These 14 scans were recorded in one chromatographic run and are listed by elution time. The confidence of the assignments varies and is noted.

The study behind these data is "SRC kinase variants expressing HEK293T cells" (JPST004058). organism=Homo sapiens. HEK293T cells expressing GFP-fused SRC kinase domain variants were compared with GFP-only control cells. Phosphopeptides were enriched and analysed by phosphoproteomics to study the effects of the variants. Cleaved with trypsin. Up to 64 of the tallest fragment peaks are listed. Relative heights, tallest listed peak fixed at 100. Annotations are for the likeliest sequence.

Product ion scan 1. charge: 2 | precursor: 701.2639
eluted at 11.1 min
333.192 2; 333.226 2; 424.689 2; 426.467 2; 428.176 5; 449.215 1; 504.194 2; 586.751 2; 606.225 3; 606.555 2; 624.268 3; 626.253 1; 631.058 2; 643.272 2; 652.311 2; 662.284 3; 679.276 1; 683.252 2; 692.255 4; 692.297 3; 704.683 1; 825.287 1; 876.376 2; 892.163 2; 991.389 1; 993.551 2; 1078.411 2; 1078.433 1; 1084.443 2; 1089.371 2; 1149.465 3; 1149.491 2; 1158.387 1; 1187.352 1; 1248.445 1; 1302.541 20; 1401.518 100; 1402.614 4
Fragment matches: 333.192 (y3), 1089.371 (y9), 428.176 (b5), 876.376 (y8-98), 991.389 (y9-98), 1078.433 (y10-98), 1158.387 (y10-18), 1149.465 (y11-98), 626.253 (b7-98), 692.255 (precursor-18^2), 1401.518 (precursor)
Suggested sequence: GPASDS(ph)ETEDASR - uncertain; or GPASDSET(ph)EDASR - outside chance; or GPASDSETEDAS(ph)R - outside chance
These differ only in where the modification sits.
Protein: Protein IWS1 homolog (IWS1, Q96ST2) | Protein positions: 310-322

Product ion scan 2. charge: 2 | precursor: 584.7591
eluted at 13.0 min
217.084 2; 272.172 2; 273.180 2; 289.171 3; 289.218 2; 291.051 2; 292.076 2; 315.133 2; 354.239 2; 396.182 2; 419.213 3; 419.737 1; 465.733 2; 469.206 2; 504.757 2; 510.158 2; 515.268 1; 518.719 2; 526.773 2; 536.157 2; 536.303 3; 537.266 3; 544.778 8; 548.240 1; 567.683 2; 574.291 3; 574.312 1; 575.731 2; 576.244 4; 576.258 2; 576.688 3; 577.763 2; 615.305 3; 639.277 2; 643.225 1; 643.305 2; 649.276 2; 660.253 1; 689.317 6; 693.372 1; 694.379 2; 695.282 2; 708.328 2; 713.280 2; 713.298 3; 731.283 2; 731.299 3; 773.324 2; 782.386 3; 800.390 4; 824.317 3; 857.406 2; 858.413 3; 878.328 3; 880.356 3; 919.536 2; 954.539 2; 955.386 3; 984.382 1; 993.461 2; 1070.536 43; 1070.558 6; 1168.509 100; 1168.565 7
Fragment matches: 574.291 (y5), 689.317 (y6), 955.386 (y8), 880.356 (b8), 857.406 (y8-98), 782.386 (b8-98), 576.244 (precursor-17^2), 1168.509 (precursor)
Suggested sequence: GRS(ph)VDVADNR - probable
Mods: phosphorylation on S3 | Theoretical neutral mass: 1167.5034 Da | Protein: Ankyrin repeat and SOCS box protein 3 (ASB3, Q9Y575) | Protein positions: 33-42

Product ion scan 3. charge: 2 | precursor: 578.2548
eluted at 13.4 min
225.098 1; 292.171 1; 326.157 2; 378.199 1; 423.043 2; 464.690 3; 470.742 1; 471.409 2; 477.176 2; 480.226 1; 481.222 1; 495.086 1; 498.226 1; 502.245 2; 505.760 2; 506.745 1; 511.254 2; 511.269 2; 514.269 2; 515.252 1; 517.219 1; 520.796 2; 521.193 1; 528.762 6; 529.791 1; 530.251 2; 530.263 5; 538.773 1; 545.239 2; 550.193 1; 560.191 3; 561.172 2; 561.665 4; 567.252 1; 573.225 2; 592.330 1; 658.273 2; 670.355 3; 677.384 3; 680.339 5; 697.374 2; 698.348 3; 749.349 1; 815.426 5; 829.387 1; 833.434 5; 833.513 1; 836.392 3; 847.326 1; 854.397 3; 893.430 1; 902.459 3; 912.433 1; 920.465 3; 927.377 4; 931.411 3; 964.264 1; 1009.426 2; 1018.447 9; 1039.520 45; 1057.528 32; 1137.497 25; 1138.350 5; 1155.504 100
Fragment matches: 378.199 (y4), 658.273 (y6), 931.411 (y9), 1018.447 (y10), 225.098 (b2), 498.226 (b5), 833.434 (y9-98), 920.465 (y10-98), 480.226 (b5-18), 567.252 (b6-98), 680.339 (b7-98), 847.326 (b8-18), 854.397 (b9-98), 1155.504 (precursor)
Suggested sequence: HSSSVS(ph)LSSGK - outside chance; or HSS(ph)SVSLSSGK - outside chance; or HSSS(ph)VSLSSGK - outside chance; or HSSSVSLS(ph)SGK - outside chance
These differ only in where the modification sits.

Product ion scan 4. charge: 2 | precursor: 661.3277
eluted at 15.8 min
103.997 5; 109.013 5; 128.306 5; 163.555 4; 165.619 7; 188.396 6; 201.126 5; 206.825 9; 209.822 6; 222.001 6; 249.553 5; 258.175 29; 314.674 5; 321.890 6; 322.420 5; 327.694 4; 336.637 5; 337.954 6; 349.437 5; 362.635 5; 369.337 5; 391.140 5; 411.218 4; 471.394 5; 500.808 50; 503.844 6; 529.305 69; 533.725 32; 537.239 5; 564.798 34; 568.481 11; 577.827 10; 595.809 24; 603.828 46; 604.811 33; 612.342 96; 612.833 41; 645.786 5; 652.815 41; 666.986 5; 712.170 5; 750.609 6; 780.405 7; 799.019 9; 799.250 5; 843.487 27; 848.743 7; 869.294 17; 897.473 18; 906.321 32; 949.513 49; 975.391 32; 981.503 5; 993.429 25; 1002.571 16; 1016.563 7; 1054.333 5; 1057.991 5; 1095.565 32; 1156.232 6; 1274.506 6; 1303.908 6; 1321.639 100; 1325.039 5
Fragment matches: 612.342 (y5), 201.126 (b2), 529.305 (b5), 652.815 (precursor-17^2)
Suggested sequence: LSAEKT(ph)KAEHK - favoured; or LS(ph)AEKTKAEHK - outside chance
These differ only in where the modification sits.
Protein: Biorientation of chromosomes in cell division protein 1-like 1 (BOD1L1, Q8NFC6) | Protein positions: 831-841

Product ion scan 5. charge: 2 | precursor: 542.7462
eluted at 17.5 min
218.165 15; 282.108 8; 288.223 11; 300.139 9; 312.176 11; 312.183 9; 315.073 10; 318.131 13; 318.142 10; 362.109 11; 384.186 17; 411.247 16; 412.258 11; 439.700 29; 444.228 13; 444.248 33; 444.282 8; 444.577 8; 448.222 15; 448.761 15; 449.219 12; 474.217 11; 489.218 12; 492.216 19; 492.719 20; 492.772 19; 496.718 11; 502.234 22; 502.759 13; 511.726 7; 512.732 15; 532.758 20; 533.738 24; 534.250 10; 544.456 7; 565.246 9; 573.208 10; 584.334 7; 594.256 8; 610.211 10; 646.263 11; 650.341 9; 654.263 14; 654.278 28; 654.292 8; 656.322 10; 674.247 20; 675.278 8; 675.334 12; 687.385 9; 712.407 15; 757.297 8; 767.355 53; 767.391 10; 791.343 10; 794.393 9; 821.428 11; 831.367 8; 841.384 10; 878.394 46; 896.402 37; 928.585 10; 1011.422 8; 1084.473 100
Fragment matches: 312.176 (y2), 411.247 (y3), 654.278 (y4), 767.355 (y5), 384.186 (y5^2), 896.402 (y6), 492.216 (y7^2), 318.131 (b3), 674.247 (b5), 878.394 (y6-18), 439.700 (y6-18^2), 533.738 (precursor-18^2), 492.719 (y7^2 M+1)
Suggested sequence: TSEIY(ph)VHR - secure
Mods: phosphorylation on Y5 | Theoretical neutral mass: 1083.4750 Da | Protein: ATP-dependent RNA helicase DDX24 (DDX24, Q9GZR7) | Protein positions: 667-674

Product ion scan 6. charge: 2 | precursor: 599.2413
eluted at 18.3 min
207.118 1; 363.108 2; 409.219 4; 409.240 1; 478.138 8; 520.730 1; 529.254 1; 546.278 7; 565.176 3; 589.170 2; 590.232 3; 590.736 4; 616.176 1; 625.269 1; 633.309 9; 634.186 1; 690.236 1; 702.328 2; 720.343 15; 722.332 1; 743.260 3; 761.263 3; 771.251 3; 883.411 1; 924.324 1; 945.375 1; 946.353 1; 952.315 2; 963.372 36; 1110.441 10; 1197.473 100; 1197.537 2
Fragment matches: 409.219 (y3), 546.278 (y4), 633.309 (y5), 720.343 (y6), 963.372 (y7), 1110.441 (y8), 478.138 (b3), 952.315 (b7), 529.254 (y4-17), 702.328 (y6-18), 946.353 (y7-17), 634.186 (b5-18), 771.251 (b6-18), 924.324 (a7), 590.232 (precursor-18^2), 1197.473 (precursor), 590.736 (precursor-18^2 M+1)
Suggested sequence: SFY(ph)SSHYAR - secure
Mods: phosphorylation on Y3 | Theoretical neutral mass: 1196.4652 Da | Protein: Periphilin-1 (PPHLN1, Q8NEY8) | Protein positions: 110-118

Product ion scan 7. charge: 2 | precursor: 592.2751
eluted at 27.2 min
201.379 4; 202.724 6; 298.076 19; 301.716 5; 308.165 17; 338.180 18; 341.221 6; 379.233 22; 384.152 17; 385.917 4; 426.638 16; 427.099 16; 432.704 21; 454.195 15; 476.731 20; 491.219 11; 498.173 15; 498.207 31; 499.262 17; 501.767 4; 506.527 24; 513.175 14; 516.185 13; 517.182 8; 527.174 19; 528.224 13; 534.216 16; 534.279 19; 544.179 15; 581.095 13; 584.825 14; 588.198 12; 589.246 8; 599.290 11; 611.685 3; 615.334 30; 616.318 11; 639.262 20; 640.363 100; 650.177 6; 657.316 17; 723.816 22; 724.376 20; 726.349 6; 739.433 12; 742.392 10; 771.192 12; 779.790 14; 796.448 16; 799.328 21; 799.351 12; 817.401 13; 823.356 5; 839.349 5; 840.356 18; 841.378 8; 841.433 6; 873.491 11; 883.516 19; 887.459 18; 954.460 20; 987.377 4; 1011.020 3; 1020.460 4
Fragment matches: 640.363 (y6), 739.433 (y7), 796.448 (y8), 544.179 (b5), 427.099 (b4-18), 639.262 (b6-18), 516.185 (a5)
Suggested sequence: Y(ph)GSGVLPDAPK - favoured; or YGS(ph)GVLPDAPK - outside chance
These differ only in where the modification sits.
Protein: RNA polymerase-associated protein RTF1 homolog (RTF1, Q92541) | Protein positions: 624-634

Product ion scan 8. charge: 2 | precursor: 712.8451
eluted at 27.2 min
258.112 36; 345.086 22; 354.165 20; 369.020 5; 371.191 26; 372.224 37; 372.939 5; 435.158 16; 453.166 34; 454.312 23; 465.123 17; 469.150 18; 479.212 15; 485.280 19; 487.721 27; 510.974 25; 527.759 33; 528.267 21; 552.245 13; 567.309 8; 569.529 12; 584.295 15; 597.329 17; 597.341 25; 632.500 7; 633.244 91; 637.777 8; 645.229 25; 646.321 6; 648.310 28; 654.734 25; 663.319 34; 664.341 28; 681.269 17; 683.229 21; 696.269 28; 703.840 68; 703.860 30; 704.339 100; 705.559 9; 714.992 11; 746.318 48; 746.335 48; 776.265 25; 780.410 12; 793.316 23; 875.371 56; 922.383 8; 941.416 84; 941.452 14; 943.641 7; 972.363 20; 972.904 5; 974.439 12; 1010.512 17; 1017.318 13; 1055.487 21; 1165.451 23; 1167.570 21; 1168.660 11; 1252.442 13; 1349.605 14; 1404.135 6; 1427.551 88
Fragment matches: 372.224 (y3), 597.341 (y5), 941.416 (y7), 527.759 (y8^2), 1167.570 (y9), 584.295 (y9^2), 258.112 (b2), 371.191 (b3), 354.165 (b3-17), 567.309 (b5-18), 703.840 (precursor-18^2), 704.339 (precursor-17^2), 469.150 (int. Y(ph)PQ)
Suggested sequence: QELITY(ph)PQPQK - uncertain; or QELIT(ph)YPQPQK - uncertain
These differ only in where the modification sits.
Protein: RNA-binding protein 6 (RBM6, P78332) | Protein positions: 570-580

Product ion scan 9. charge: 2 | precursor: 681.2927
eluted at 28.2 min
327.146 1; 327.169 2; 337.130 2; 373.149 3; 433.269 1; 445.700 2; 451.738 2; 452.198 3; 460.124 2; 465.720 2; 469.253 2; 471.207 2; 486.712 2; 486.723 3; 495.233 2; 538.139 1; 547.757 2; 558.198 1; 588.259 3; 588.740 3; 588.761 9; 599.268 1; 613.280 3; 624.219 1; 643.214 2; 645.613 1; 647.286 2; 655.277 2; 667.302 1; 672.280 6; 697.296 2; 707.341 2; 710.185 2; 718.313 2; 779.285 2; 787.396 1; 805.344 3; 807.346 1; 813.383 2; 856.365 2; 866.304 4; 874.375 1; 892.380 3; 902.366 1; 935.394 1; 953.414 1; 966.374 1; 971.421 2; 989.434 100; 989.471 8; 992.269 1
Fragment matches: 647.286 (y5), 718.313 (y6), 805.344 (y7), 892.380 (y8), 989.434 (y9), 588.259 (y10^2), 373.149 (b3), 874.375 (y8-18), 971.421 (y9-18), 486.712 (y9-17^2), 452.198 (b4-18), 697.296 (b7-18), 672.280 (precursor-18^2), 643.214 (int. PSSAY(ph)G)
Suggested sequence: EGWPSSAY(ph)GVTK - probable
Mods: phosphorylation on Y8 | Theoretical neutral mass: 1360.5700 Da | Protein: Carbonyl reductase [NADPH] 1 (CBR1, P16152) | Protein positions: 187-198

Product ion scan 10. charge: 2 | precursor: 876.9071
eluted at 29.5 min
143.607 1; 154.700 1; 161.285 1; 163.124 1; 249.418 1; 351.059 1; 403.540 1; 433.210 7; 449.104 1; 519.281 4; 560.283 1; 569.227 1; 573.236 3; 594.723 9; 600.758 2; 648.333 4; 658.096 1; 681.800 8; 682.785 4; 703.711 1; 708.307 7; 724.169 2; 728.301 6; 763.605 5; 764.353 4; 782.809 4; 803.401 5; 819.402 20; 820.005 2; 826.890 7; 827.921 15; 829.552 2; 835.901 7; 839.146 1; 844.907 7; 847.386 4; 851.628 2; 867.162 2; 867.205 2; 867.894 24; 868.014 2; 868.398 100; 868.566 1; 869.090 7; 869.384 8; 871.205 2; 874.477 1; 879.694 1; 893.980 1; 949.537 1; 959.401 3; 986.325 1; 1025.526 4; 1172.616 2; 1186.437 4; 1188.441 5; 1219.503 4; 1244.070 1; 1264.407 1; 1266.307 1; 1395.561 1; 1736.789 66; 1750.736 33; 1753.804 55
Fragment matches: 519.281 (y4), 648.333 (y5), 1188.441 (y9), 594.723 (y9^2), 764.353 (y12^2), 959.401 (b8-17), 827.921 (precursor-98^2), 867.894 (precursor-18^2), 868.398 (precursor-17^2)
Suggested sequence: QPLLLS(ph)EDEEDTKR - favoured

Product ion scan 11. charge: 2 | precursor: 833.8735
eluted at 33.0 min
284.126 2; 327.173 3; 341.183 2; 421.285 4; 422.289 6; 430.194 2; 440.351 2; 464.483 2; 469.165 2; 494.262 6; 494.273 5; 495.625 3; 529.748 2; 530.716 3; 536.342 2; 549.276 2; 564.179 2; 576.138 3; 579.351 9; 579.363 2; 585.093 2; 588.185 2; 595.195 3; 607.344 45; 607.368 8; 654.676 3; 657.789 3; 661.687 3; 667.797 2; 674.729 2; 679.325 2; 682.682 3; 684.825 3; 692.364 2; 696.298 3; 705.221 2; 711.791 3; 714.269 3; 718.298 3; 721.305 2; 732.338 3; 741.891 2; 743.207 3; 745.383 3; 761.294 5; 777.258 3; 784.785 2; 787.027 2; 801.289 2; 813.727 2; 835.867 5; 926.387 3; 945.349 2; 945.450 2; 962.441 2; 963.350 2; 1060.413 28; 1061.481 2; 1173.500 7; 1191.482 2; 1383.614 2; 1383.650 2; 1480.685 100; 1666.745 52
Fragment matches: 761.294 (y6), 963.350 (y8), 1060.413 (y9), 530.716 (y9^2), 1173.500 (y10), 1383.614 (y12), 1480.685 (y13), 284.126 (b3), 494.262 (b5), 607.344 (b6), 945.349 (y8-18), 732.338 (y13-17^2), 579.351 (a6), 1666.745 (precursor), 421.285 (int. PPLL)
Suggested sequence: DAPPLLPSDTGQGY(ph)R - favoured; or DAPPLLPSDT(ph)GQGYR - outside chance
These differ only in where the modification sits.
Protein: DNA methyltransferase 1-associated protein 1 (DMAP1, Q9NPF5) | Protein positions: 67-81

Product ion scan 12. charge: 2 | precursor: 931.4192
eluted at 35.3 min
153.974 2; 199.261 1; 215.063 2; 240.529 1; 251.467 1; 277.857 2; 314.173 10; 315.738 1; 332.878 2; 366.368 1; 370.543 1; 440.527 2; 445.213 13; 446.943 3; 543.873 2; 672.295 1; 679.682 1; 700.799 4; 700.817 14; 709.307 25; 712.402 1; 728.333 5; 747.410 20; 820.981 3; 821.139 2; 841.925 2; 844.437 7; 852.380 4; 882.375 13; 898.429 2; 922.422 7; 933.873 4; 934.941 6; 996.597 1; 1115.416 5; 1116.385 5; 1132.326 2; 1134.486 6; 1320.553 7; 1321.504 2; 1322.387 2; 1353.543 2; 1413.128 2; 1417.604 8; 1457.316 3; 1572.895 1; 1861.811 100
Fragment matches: 747.410 (y7), 1134.486 (y10), 1320.553 (y12), 1417.604 (y13), 709.307 (y13^2), 314.173 (b3), 445.213 (b4), 728.333 (b7), 1115.416 (b10), 700.799 (y13-17^2), 922.422 (precursor-18^2), 1861.811 (precursor)
Suggested sequence: LAEMPADSGY(ph)PAYLGAR - probable
Mods: phosphorylation on Y10 | Theoretical neutral mass: 1860.8118 Da | Protein: V-type proton ATPase catalytic subunit A (ATP6V1A, P38606) | Protein positions: 365-381

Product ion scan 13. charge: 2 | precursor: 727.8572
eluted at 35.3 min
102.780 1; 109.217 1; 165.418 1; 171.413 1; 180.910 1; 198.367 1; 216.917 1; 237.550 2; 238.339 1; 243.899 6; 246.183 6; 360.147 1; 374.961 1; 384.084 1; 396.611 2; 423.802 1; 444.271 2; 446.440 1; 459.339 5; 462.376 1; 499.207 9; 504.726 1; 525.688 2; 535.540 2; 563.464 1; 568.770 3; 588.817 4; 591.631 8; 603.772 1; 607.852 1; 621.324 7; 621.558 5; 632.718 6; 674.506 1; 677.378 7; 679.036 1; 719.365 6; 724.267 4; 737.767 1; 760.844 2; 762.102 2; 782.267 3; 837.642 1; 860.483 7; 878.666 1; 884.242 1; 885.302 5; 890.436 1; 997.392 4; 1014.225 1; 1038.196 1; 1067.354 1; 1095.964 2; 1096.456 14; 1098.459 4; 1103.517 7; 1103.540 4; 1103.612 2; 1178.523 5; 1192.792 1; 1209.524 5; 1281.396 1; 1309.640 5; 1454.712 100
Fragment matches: 246.183 (y2), 860.483 (y7), 1103.517 (y8), 724.267 (b5), 997.392 (b7), 1096.456 (b8), 1209.524 (b9), 1454.712 (precursor)
Suggested sequence: TLHY(ph)EC(cam)IVLVK - secure
Mods: phosphorylation on Y4 and carbamidomethylation on C6 | Theoretical neutral mass: 1453.7040 Da | Protein: ADP-sugar pyrophosphatase (NUDT5, Q9UKK9) | Protein positions: 71-81

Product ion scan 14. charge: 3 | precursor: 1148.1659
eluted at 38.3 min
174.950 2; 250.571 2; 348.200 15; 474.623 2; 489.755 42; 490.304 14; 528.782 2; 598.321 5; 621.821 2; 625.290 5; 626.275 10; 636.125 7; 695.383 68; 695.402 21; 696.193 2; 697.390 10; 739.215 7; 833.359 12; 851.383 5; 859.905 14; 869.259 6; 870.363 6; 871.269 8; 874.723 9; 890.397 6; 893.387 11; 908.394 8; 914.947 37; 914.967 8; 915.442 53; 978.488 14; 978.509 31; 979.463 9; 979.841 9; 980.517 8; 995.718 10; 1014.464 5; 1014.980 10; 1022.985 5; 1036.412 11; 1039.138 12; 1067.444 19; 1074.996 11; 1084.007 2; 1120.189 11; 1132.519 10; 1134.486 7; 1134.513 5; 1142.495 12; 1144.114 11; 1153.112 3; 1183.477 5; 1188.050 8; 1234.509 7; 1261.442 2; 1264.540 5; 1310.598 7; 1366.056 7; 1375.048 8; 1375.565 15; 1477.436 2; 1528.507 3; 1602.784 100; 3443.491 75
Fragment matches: 598.321 (y6), 695.383 (y7), 348.200 (y7^2), 978.509 (y10), 489.755 (y10^2), 1602.784 (y16), 914.947 (y18^2), 979.463 (y19^2), 1022.985 (y20^2), 1039.138 (y29^3), 869.259 (b7), 1014.464 (y20-17^2), 1142.495 (precursor-17^3), 625.290 (int. PPVDSE), 915.442 (y18^2 M+1)
Suggested sequence: DPDSNPY(ph)SLLDTSEPEPPVDSEPGEPPPASAR - favoured; or DPDS(ph)NPYSLLDTSEPEPPVDSEPGEPPPASAR - outside chance
These differ only in where the modification sits.
Protein: RNA-binding protein FXR2 (FXR2, P51116) | Protein positions: 513-544